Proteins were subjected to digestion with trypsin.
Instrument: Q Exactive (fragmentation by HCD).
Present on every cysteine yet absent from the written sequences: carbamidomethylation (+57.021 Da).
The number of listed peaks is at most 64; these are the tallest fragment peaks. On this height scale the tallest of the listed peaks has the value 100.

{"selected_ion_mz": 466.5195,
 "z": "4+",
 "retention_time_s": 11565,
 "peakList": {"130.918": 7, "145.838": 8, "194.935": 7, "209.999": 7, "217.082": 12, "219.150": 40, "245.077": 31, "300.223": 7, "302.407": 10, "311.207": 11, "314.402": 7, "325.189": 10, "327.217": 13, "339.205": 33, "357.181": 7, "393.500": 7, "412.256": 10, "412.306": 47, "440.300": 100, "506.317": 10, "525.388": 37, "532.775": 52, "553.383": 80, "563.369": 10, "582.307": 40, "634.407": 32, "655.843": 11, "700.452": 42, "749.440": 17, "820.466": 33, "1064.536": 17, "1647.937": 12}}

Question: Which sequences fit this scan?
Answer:
1) RGLLLFVDEADAFLRK 99%

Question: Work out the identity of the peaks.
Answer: 563.369: y4, 634.407: y5, 749.440: y6, 820.466: y7, 1064.536: y9, 532.775: y9++, 582.307: y10++, 655.843: y11++, 327.217: b3, 440.300: b4, 553.383: b5, 700.452: b6, 412.306: a4, 525.388: a5, 217.082: internal DE-CO, 245.077: internal DE

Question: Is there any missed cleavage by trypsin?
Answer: Cleavage was missed after R1 and R15, for a total of 2.

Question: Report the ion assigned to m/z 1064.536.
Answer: The peak at m/z 1064.536 comes from y9, that is, the last 9 residues (DEADAFLRK), charge 1+.

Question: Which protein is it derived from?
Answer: ATPase family AAA domain-containing protein 3A (Atad3a, Q925I1), residues 403 to 418.

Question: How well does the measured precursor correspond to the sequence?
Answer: The computed m/z is 466.5176; the error is therefore +4.0 ppm.